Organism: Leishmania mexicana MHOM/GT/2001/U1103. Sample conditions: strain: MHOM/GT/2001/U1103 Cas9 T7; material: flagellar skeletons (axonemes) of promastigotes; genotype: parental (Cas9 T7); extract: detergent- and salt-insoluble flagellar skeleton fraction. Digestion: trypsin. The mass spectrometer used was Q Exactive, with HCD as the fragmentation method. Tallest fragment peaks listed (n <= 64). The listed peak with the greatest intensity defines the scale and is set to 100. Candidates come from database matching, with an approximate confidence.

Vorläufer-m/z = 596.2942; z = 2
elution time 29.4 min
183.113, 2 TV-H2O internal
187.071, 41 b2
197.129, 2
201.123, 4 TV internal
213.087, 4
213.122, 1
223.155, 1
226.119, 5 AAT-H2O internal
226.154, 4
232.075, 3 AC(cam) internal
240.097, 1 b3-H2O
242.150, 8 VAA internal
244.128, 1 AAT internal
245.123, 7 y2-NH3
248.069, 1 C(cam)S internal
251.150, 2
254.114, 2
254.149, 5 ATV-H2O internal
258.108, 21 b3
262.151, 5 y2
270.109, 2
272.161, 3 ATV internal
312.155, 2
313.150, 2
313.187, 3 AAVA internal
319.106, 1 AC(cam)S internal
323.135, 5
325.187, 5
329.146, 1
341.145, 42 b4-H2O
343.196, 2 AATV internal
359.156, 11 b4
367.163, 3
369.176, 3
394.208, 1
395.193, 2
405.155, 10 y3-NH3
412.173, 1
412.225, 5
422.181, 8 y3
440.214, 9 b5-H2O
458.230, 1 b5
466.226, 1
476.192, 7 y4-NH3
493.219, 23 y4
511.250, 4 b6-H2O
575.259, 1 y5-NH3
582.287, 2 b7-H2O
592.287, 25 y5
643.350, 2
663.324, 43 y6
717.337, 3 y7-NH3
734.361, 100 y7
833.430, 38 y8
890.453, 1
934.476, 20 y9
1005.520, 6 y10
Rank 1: DAATVAAVAC(cam)SR
Confidence in the match: secure, 99%
PTMs: carbamidomethylation on C10
Chemical formula: C47H82N16O18S
Precursor error: +2.1 ppm
Explained intensity: 90%
Protein's organism: Leishmania mexicana
Measured neutral mass: 1190.574 Da
Order not fixed by the main ion series: D1-A2, S11-R12